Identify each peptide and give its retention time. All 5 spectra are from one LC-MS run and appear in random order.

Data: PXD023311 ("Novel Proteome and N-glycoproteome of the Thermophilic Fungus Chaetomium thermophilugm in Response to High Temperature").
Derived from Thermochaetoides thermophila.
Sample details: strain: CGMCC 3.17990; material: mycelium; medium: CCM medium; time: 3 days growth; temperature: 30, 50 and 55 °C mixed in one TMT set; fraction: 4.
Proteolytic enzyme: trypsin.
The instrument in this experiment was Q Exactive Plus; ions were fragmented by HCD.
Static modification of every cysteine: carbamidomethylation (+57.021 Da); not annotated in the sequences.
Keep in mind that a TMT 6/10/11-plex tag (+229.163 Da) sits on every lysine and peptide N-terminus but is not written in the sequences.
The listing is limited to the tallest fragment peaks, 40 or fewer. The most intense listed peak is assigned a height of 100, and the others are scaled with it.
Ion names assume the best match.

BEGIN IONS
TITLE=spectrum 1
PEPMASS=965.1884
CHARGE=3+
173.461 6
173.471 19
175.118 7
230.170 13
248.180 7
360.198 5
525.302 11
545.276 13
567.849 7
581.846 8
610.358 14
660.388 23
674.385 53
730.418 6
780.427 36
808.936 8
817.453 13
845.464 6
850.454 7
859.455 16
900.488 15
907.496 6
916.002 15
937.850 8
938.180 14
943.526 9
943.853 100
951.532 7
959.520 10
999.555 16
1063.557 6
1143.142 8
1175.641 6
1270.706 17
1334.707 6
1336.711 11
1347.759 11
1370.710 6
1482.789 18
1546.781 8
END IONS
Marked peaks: 175.118 = y1 +R | 360.198 = y3 +GQ | 730.418 = y7 | 817.453 = y8 +S | 1063.557 = y10 +VM(ox) | 1334.707 = y13 +GTI | 1546.781 = y15 +PD | 545.276 = b3 +EAD | 525.302 = b5²⁺ +KF | 581.846 = b6²⁺ +L | 610.358 = b7²⁺ +G | 1347.759 = b8 +Q | 674.385 = b8²⁺ | 780.427 = b10²⁺ +PD | 808.936 = b11²⁺ +G | 859.455 = b12²⁺ +T | 916.002 = b13²⁺ +I | 900.488 = y9-CH4SO | 999.555 = y10-CH4SO | 1270.706 = y13-CH4SO | 1482.789 = y15-CH4SO | 850.454 = b12-H2O²⁺ | 907.496 = b13-NH3²⁺ | 943.853 = p-CH4SO³⁺ | 230.170 = cleaved tag
Interpretation: EADKFLGQPDGTIVM(ox)STGVIGQR
How sure: 99%
Recorded at 23.7 min

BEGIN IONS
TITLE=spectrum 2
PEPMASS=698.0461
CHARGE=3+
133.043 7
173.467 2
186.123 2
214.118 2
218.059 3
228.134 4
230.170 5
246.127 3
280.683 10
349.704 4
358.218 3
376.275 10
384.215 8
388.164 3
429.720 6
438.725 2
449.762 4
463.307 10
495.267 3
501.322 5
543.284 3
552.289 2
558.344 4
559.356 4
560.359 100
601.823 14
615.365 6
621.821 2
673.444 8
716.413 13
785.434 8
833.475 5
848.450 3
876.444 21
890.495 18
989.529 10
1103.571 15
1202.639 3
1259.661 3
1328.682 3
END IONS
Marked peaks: 376.275 = y1 +K | 463.307 = y2 +S | 560.359 = y3 +P | 280.683 = y3²⁺ | 673.444 = y4 +I | 833.475 = y5 +C | 890.495 = y6 +G | 501.322 = b3 +GTL | 558.344 = b4 +G | 615.365 = b5 +G | 716.413 = b6 +T | 876.444 = b7 +C | 989.529 = b8 +L | 1103.571 = b9 +N | 1202.639 = b10 +V | 1259.661 = b11 +G | 848.450 = a7 | 186.123 = internal NV-CO | 214.118 = internal NV | 218.059 = internal GC | 228.134 = internal LN | 388.164 = internal CLN | 133.043 = immonium C(cam) | 230.170 = cleaved tag
Interpretation: GTLGGTCLNVGCIPSK
How sure: 99%
Recorded at 23.4 min

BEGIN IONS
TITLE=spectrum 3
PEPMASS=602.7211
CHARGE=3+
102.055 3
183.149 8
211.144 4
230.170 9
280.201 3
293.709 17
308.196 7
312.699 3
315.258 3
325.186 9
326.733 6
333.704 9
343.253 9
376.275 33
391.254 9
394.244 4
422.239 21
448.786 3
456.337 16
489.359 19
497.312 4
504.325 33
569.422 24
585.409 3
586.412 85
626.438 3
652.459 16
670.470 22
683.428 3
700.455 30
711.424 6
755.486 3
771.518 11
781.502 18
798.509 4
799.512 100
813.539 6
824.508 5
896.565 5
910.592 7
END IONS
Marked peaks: 376.275 = y1 +K | 489.359 = y2 +L | 586.412 = y3 +P | 293.709 = y3²⁺ | 700.455 = y4 +N | 813.539 = y5 +L | 910.592 = y6 +P | 504.325 = y7²⁺ +P | 343.253 = b1 +I | 456.337 = b2 +L | 569.422 = b3 +L | 670.470 = b4 +T | 799.512 = b5 +E | 896.565 = b6 +P | 683.428 = y4-NH3 | 652.459 = b4-H2O | 781.502 = b5-H2O | 315.258 = a1 | 771.518 = a5 | 183.149 = internal PL-CO | 211.144 = internal PL | 308.196 = internal PPL | 325.186 = internal PLN | 422.239 = internal PPLN | 102.055 = immonium E | 230.170 = cleaved tag
Interpretation: ILLTEPPLNPLK
How sure: 99%
Recorded at 32.2 min

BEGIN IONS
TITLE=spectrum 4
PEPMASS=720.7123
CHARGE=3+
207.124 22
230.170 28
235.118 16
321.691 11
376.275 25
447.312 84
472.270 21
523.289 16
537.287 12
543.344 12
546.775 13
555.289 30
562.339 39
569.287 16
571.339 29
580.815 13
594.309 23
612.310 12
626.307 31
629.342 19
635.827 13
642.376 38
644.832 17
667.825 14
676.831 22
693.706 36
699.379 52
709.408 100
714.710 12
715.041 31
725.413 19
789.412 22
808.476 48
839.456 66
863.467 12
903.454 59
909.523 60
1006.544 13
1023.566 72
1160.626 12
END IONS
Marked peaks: 376.275 = y1 +K | 447.312 = y2 +A | 562.339 = y3 +D | 709.408 = y4 +F | 808.476 = y5 +V | 909.523 = y6 +T | 1023.566 = y7 +N | 1160.626 = y8 +H | 580.815 = y8²⁺ | 629.342 = y9²⁺ +P | 472.270 = b2 +NQ | 571.339 = b3 +V | 642.376 = b4 +A | 789.412 = b5 +M(ox) | 903.454 = b6 +N | 569.287 = b8²⁺ +PH | 626.307 = b9²⁺ +N | 676.831 = b10²⁺ +T | 1006.544 = y7-NH3 | 725.413 = b5-CH4SO | 839.456 = b6-CH4SO | 667.825 = b10-H2O²⁺ | 543.344 = a3 | 699.379 = p-CH4SO³⁺ | 714.710 = p-H2O³⁺ | 715.041 = p-NH3³⁺ | 207.124 = internal PH-CO | 235.118 = internal PH | 230.170 = cleaved tag
Interpretation: NQVAM(ox)NPHNTVFDAK
How sure: 99%
Recorded at 14.4 min

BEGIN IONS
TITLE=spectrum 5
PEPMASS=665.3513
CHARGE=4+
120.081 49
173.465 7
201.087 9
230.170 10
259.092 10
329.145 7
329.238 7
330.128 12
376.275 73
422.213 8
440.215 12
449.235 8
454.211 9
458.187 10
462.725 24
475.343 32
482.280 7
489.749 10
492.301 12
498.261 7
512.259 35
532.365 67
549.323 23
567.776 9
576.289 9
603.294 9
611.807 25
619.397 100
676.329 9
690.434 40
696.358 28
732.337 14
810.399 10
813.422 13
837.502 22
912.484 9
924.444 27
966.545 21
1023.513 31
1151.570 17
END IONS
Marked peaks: 376.275 = y1 +K | 475.343 = y2 +V | 532.365 = y3 +G | 619.397 = y4 +S | 690.434 = y5 +A | 837.502 = y6 +F | 966.545 = y7 +E | 329.238 = b1 +V | 492.301 = b2 +Y | 549.323 = b3 +G | 696.358 = b4 +M(ox) | 810.399 = b5 +N | 924.444 = b6 +N | 1023.513 = b7 +V | 1151.570 = b8 +Q | 201.087 = internal AE | 259.092 = internal EE | 329.145 = internal QAE | 330.128 = internal AEE | 458.187 = internal QAEE | 120.081 = immonium F | 230.170 = cleaved tag
Interpretation: VYGM(ox)NNVQAEELVEFASGVK
How sure: 99%
Recorded at 32.9 min